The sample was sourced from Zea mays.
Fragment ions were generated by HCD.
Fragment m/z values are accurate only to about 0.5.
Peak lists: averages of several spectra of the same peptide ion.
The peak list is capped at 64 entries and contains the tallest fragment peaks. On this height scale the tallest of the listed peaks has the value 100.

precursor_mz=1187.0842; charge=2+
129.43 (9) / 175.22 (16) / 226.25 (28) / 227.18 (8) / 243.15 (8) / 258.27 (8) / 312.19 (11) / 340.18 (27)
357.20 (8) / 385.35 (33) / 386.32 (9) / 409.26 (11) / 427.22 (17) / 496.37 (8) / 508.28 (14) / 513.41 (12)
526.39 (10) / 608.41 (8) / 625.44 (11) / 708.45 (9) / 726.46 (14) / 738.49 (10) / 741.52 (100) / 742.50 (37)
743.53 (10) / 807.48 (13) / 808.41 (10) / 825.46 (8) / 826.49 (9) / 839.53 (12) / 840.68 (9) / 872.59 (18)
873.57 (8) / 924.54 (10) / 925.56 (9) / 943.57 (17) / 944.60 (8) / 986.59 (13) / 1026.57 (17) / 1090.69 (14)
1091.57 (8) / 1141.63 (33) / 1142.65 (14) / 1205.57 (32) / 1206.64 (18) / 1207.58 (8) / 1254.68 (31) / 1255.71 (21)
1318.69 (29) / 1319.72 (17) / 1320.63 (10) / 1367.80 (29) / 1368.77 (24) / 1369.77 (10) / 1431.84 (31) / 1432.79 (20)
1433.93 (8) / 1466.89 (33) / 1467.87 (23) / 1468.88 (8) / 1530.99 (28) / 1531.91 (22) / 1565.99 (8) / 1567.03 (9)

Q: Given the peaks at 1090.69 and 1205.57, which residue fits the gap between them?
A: They sit 114.88 apart, and that matches aspartate (D) (residue mass 115.03).

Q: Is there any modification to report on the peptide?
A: Yes, specifically oxidation on M13.

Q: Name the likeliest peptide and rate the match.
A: {"ETSPQNSVVIIDM(ox)AMPMQPLR": "probable, 95%"}

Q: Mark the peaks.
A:
| m/z | ion |
|---|---|
| 175.22 | y1 |
| 385.35 | y3 |
| 386.32 | y3 iso1 |
| 496.37 | y4-17 |
| 513.41 | y4 |
| 526.39 | b5-17 |
| 726.46 | b7-18 |
| 741.52 | y6 |
| 742.50 | y6 iso1 |
| 825.46 | b8-18 |
| 826.49 | b8-17 |
| 872.59 | y7 |
| 873.57 | y7 iso1 |
| 924.54 | b9-18 |
| 943.57 | y8 |
| 944.60 | y8 iso1 |
| 1090.69 | y9 |
| 1091.57 | y9 iso1 |
| 1205.57 | y10 |
| 1206.64 | y10 iso1 |
| 1318.69 | y11 |
| 1319.72 | y11 iso1 |
| 1431.84 | y12 |
| 1432.79 | y12 iso1 |
| 1530.99 | y13 |
| 1531.91 | y13 iso1 |

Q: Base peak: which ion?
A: Peak m/z 741.52 -> y6: the last 6 residues (PMQPLR), charge 1+.